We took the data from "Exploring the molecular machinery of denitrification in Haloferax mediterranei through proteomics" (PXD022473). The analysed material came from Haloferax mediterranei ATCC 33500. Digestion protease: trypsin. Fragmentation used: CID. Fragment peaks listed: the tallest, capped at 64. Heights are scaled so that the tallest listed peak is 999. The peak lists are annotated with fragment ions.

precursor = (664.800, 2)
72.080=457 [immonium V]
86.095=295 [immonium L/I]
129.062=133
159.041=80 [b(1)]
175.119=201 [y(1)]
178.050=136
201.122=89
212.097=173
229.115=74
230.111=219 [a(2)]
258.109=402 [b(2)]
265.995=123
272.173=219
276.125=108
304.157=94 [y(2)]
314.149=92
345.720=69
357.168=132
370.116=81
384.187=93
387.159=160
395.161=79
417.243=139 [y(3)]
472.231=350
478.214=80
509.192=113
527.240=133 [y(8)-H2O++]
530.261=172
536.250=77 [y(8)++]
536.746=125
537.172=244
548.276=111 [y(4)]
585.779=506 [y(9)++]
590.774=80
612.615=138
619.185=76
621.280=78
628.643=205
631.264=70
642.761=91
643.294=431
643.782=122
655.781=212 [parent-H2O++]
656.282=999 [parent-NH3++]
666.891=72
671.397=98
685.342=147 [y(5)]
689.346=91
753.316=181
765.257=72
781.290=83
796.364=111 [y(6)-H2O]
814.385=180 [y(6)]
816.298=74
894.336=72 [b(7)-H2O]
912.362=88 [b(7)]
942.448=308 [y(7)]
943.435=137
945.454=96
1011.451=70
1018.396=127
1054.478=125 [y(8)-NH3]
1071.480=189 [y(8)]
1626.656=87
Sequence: [Carbamyl]-DVEQEHMLER [0.80]